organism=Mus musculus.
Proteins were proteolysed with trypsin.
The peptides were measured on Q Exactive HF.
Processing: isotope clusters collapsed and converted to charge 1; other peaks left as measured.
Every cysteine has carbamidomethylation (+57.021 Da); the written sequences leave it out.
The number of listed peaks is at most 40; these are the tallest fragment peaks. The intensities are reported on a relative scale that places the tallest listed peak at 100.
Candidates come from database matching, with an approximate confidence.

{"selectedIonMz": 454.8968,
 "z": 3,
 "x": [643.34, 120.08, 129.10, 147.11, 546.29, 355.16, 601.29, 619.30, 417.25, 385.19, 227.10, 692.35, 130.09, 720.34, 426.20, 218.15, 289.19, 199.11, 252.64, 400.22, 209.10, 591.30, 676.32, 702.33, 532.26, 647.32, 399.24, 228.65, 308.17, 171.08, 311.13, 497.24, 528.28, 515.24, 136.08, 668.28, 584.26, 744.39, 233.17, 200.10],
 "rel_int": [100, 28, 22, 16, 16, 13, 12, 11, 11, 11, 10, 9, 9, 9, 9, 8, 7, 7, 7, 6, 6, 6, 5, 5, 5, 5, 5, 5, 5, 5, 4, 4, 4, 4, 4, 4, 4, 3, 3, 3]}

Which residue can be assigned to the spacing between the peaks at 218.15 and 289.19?
Subtraction gives 71.04, which matches the residue mass of alanine (A) (71.04).

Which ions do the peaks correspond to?
y1 +K 147.11, y2 +A 218.15, y3 +A 289.19, y4 +Q 417.25, y5 +E 546.29, y6 +P 643.34, y7 +T 744.39, b3 +NNR 385.19, b4 +F 532.26, b5 +S 619.30, b6 +T 720.34, y1-H2O 129.10, y1-NH3 130.09, y4-H2O 399.24, y4-NH3 400.22, y5-H2O 528.28, b4-NH3 515.24, b5-H2O 601.29, b6-H2O 702.33, a5 591.30, a6 692.35, TP internal 199.11, QA internal 200.10, PE internal 227.10, PEQ internal 355.16, PEQA internal 426.20, PEQAA internal 497.24, imm(F) 120.08

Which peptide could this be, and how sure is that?
NNRFSTPEQAAK
Probability: 0.99

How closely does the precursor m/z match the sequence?
Error in ppm: -0.2 (calculated m/z 454.8969).

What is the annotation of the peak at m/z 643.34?
The identity of the m/z 643.34 peak is y6: the last 6 residues (PEQAAK), charge 1+.

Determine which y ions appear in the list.
y1, y2, y3, y4, y5, y6 and y7.

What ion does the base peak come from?
The peak at m/z 643.34 belongs to y6, i.e. the last 6 residues (PEQAAK), charge 1+.